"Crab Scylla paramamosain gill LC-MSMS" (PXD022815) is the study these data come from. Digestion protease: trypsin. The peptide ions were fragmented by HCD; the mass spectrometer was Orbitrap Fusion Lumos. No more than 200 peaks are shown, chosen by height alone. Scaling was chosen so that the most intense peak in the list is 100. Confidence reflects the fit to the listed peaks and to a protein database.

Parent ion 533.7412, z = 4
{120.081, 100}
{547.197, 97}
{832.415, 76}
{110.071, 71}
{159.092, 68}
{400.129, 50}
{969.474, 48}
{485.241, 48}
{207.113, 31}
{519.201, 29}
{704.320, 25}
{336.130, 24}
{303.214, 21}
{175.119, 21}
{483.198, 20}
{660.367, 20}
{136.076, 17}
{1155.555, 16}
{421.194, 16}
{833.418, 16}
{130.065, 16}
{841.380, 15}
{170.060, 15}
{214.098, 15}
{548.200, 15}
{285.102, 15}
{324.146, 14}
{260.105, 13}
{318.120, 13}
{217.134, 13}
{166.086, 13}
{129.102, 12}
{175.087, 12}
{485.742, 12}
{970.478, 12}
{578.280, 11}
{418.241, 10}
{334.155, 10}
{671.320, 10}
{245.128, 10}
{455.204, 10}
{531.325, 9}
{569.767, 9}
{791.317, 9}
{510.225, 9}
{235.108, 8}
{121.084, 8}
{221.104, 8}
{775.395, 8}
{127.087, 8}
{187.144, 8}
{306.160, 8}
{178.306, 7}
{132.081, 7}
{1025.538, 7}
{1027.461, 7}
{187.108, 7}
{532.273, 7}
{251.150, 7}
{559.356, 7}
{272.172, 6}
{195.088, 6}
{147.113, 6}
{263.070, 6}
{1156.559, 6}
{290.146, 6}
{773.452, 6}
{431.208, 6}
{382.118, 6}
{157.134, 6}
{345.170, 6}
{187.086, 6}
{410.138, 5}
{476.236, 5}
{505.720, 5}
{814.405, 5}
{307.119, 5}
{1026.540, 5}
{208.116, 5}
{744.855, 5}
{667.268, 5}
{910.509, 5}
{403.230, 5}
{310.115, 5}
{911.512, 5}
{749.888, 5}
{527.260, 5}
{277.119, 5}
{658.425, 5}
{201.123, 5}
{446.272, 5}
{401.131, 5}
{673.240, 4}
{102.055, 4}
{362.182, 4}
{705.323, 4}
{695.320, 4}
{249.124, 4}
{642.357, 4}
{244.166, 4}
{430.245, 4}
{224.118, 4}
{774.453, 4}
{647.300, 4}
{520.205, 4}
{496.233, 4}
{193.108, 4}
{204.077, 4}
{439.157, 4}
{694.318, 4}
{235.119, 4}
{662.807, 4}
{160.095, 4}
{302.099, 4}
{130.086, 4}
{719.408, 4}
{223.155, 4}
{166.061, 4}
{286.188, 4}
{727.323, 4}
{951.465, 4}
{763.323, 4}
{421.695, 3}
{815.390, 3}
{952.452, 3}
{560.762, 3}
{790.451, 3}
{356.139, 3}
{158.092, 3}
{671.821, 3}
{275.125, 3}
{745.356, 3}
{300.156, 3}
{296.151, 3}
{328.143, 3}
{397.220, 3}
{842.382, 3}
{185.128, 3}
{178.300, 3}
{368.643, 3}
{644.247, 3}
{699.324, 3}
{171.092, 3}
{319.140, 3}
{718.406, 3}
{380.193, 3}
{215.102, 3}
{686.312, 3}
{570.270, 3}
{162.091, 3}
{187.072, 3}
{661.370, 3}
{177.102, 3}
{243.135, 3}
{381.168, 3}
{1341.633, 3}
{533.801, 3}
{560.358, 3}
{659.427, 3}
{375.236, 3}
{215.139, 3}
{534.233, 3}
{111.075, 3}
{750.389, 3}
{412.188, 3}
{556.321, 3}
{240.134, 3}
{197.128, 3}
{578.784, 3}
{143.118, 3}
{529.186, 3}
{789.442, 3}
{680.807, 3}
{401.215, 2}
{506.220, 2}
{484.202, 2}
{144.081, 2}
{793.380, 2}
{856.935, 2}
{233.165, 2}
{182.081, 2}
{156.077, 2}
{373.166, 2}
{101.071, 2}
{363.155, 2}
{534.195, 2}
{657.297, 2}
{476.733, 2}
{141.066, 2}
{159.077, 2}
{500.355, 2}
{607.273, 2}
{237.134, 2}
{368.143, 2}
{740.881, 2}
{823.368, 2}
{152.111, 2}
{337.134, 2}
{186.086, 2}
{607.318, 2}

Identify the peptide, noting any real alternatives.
{"HM(+15.99)DFPFWWHGDEIDRK": "99%"}

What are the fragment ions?
y1 at 147.113, y2 at 303.214, y2(2+) at 152.111, y3 at 418.241, y4 at 531.325, y5 at 660.367, y6 at 775.395, y7 at 832.415, y8 at 969.474, y8(2+) at 485.241, y9 at 1155.555, y9(2+) at 578.280, y10 at 1341.633, y10(2+) at 671.320, y11(2+) at 744.855, y12(2+) at 793.380, b2 at 285.102, b3 at 400.129, b4 at 547.197, b5 at 644.247, b6 at 791.317, y1-18 at 129.102, y1-17 at 130.086, y2-17 at 286.188, y3-17 at 401.215, y5-18 at 642.357, y7-18 at 814.405, y7-17 at 815.390, y8-18 at 951.465, y8-17 at 952.452, y8-18(2+) at 476.236, y9-17(2+) at 569.767, y10-17(2+) at 662.807, b2-64 at 221.104, b3-64 at 336.130, b3-18 at 382.118, b4-64 at 483.198, b4-18 at 529.186, b6-64 at 727.323, a4 at 519.201, a6 at 763.323, internal HG at 195.088, internal EI-28 at 215.139, internal FP-28 at 217.134, internal EI at 243.135, internal FP at 245.128, internal M(+15.99)D at 263.070, internal WH-28 at 296.151, internal GDE at 302.099, internal FW-28 at 306.160, internal HGD at 310.115, internal WH at 324.146, internal FW at 334.155, internal WW-28 at 345.170, internal WW at 373.166, internal WHG at 381.168, internal M(+15.99)DF at 410.138, internal PFW at 431.208, internal HGDE at 439.157, internal WWH at 510.225, internal FWWH at 657.297, imm. E at 102.055, imm. H at 110.071, imm. F at 120.081, imm. W at 159.092, imm. H+i at 111.075, imm. F+i at 121.084, imm. W+i at 160.095, b3-64+i at 337.134, b3+i at 401.131, y8-18(2+)+i at 476.733, b4-64+i at 484.202, y8(2+)+i at 485.742, a4+i at 520.205, b4+i at 548.200, y9-17(2+)+i at 570.270, y9(2+)+i at 578.784, y5+i at 661.370, y10(2+)+i at 671.821, y11(2+)+i at 745.356, y7+i at 833.418, y8+i at 970.478, y9+i at 1156.559